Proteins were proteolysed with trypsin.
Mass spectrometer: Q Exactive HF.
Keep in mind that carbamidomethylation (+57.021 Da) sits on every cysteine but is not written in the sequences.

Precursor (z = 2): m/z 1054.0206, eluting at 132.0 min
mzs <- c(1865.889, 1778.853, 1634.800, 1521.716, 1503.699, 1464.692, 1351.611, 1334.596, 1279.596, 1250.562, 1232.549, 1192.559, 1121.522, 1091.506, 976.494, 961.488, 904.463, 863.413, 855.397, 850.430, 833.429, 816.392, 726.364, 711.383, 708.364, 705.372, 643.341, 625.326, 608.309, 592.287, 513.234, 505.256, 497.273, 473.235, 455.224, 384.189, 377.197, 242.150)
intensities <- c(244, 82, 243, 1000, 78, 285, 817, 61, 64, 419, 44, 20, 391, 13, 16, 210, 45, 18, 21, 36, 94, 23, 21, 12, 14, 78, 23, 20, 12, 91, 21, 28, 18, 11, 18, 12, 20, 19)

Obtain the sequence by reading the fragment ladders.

With m/z 1054.0206 and charge 2+, the precursor has a neutral mass of 2106.027 Da.

Series: y; read from: C-terminus; start: water plus a proton (19.018):
y(n) 377.197: +358.179 = a stretch of undetermined residues
y(n) 505.256: +128.059 = Q
y(n) 592.287: +87.031 = S
y(n) 705.372: +113.085 = L/I
y(n) 833.429: +128.057 = Q
y(n) 904.463: +71.034 = A
y(n) 961.488: +57.025 = G
y(n) 1121.522: +160.034 = C(+57.02)
y(n) 1250.562: +129.040 = E
y(n) 1351.611: +101.049 = T
y(n) 1464.692: +113.081 = L/I
y(n) 1521.716: +57.024 = G
y(n) 1634.800: +113.084 = L/I
y(n) 1778.853: +144.053 = possibly G + S
y(n) 1865.889: +87.036 = S
Delta (MH+ - last y): 241.14 = possibly L/I + Q

b ladder (N-terminus first), start = proton (1.007):
b2 242.150: +241.143 = possibly L/I + Q
b(n) 473.235: +231.085 = possibly A + C(+57.02)
b(n) 643.341: +170.106 = possibly A + V, or G + L/I

Sequence with mass gaps: {241.143}S{144.053}LGLTECGAQLSQ{358.179}. Each L may be isoleucine.

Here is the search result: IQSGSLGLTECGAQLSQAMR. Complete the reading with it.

IQ accounts for the 241.143 gap (calc. 241.143).
GS accounts for the 144.053 gap (calc. 144.053).
AMR accounts for the 358.179 gap (calc. 358.179).
Total: 2106.020 Da calculated, 2106.027 Da from the precursor.

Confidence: 0.99
Peak annotations: 1521.716 [y14], 1351.611 [y12], 1250.562 [y11], 1121.522 [y10], 1464.692 [y13], 1865.889 [y18], 1634.800 [y15], 961.488 [y9], 833.429 [y7], 592.287 [y5], 1778.853 [y17], 705.372 [y6], 1503.699 [y14-H2O], 904.463 [y8], 1232.549 [y11-H2O], 505.256 [y4], 643.341 [b7], 625.326 [b7-H2O], 377.197 [y3], 242.150 [b2], 455.224 [b5-H2O], 473.235 [b5]